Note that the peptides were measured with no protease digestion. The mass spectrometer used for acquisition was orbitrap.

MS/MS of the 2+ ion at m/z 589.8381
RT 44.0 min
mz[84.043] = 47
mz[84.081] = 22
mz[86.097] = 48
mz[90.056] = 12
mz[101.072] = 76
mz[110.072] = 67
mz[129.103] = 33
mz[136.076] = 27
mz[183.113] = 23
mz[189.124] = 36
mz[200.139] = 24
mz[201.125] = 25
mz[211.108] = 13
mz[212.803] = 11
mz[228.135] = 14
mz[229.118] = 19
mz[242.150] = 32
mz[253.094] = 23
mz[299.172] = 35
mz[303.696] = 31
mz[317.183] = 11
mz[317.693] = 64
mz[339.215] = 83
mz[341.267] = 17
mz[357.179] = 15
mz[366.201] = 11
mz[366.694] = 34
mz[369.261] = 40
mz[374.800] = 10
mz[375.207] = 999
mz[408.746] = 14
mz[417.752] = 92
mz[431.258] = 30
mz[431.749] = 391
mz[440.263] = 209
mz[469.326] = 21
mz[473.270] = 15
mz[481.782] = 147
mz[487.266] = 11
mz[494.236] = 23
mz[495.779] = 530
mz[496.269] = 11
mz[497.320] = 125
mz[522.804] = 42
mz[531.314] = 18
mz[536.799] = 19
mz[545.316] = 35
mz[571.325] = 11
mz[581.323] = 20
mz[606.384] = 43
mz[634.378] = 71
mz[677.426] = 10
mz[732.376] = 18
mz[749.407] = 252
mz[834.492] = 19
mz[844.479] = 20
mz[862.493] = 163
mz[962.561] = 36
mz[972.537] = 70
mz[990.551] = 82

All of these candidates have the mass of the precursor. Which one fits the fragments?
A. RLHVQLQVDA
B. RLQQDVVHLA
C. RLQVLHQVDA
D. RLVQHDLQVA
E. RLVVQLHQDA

The answer is RLVQHDLQVA, option D.

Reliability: 99%
Peaks accounted for: [(84.043, "imm Q-NH3"), (86.097, "imm L/I"), (90.056, "y_1+"), (101.072, "imm Q"), (110.072, "imm H"), (189.124, "y_2+"), (200.139, "int. VQ-CO"), (201.125, "int. DL-CO"), (228.135, "int. VQ"), (229.118, "int. DL"), (242.150, "int. LQ"), (253.094, "int. HD"), (299.172, "y_3-H2O+"), (317.183, "y_3+"), (317.693, "b_5++"), (341.267, "a_3+"), (357.179, "int. DLQ"), (366.201, "b_6-H2O++"), (366.694, "b_6-NH3++"), (369.261, "b_3+"), (375.207, "b_6++"), (431.749, "b_7++"), (469.326, "a_4+"), (487.266, "b_8-NH3++"), (494.236, "int. QHDL"), (495.779, "b_8++"), (497.320, "b_4+"), (536.799, "b_9-NH3++"), (545.316, "b_9++"), (581.323, "precursor-NH3++"), (606.384, "a_5+"), (634.378, "b_5+"), (732.376, "b_6-NH3+"), (749.407, "b_6+"), (834.492, "a_7+"), (844.479, "b_7-H2O+"), (862.493, "b_7+"), (962.561, "a_8+"), (972.537, "b_8-H2O+"), (990.551, "b_8+")]